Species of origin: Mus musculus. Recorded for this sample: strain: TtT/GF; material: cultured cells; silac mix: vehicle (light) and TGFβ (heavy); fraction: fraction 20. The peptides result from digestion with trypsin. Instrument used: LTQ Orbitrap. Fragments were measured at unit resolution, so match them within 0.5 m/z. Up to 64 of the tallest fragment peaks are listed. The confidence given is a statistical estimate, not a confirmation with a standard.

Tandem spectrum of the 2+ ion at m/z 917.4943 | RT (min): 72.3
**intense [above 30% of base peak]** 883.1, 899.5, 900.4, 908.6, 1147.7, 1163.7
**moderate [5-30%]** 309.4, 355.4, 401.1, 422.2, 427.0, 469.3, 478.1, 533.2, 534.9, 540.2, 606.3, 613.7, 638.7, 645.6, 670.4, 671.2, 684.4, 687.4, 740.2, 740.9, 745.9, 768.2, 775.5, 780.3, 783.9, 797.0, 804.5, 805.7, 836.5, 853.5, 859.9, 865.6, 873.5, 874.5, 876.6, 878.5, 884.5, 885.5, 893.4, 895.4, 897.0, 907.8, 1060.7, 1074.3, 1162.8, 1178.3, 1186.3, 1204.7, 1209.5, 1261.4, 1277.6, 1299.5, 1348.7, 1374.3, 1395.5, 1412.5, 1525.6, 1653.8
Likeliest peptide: QLIMANPQM[+15.9949]QQLIQR[+6.0201]
Assignment confidence: 0.95
Calculated monoisotopic mass: 1832.9696 Da
Error: +2.4 ppm
Neutral mass: 1832.974 Da
Residues whose order the peaks leave open: P7-Q11
Peak labels: 309.4 (y2), 355.4 (b3), 422.2 (y3), 469.3 (b4-NH3), 540.2 (b5-NH3), 645.6 (y5-H2O), 797.0 (y13 2+), 853.5 (y14 2+), 878.5 (b8-H2O), 908.6 (p-H2O 2+), 1163.7 (y9), 1277.6 (y10), 1299.5 (b11), 1348.7 (y11), 1653.8 (b14)